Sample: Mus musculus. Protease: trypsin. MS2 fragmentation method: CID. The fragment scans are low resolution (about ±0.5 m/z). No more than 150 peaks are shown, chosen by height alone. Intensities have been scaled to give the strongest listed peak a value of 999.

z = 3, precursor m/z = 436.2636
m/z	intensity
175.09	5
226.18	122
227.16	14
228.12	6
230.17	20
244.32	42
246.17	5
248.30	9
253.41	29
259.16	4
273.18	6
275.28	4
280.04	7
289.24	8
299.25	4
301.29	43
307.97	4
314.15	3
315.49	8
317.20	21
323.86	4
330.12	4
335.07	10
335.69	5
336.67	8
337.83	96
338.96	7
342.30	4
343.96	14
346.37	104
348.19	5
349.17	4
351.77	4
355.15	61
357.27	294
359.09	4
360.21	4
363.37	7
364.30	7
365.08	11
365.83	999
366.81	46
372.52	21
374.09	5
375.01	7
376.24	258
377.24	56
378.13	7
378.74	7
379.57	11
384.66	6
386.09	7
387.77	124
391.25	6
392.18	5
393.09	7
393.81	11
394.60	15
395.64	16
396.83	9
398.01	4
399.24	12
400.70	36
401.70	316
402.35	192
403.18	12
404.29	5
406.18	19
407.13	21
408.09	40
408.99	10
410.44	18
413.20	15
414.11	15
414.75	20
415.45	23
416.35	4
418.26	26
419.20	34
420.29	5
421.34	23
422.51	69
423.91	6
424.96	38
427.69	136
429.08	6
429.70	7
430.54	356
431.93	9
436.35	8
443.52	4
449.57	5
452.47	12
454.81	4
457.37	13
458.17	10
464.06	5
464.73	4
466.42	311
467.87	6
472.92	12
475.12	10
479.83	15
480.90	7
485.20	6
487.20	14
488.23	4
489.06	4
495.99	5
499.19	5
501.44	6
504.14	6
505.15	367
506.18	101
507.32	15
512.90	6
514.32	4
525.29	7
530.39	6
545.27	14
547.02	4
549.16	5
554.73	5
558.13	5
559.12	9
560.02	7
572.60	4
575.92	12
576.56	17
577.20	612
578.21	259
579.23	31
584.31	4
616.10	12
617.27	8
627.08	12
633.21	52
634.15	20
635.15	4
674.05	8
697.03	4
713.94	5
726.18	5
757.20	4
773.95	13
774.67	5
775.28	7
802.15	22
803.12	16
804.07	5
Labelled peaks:
| m/z | ion |
|---|---|
| 317.20 | y3 2+ |
| 337.83 | b4 2+ |
| 365.83 | y4 2+ |
| 376.24 | y1 |
| 401.70 | b5 2+ |
| 466.42 | b6 2+ |
| 505.15 | y2 |
| 506.18 | y2 isotope |
| 577.20 | b3 |
| 578.21 | b3 isotope |
| 633.21 | y3 |
| 634.15 | y3 isotope |
Best match: [+229.1629]-FSLPQEK[+229.1629]
Confidence in the match: very strong
Other possibilities: -
PTMs: a TMT 6/10/11-plex tag on the N-terminus and a TMT 6/10/11-plex tag on K7
Formula: C55[13C]8H101N11[15N]2O16
Bond coverage: 4 of 6
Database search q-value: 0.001
Protein: Nuclear pore complex protein Nup133 (Nup133, Q8R0G9)
Position in protein: 434-440
Taxon: Mus musculus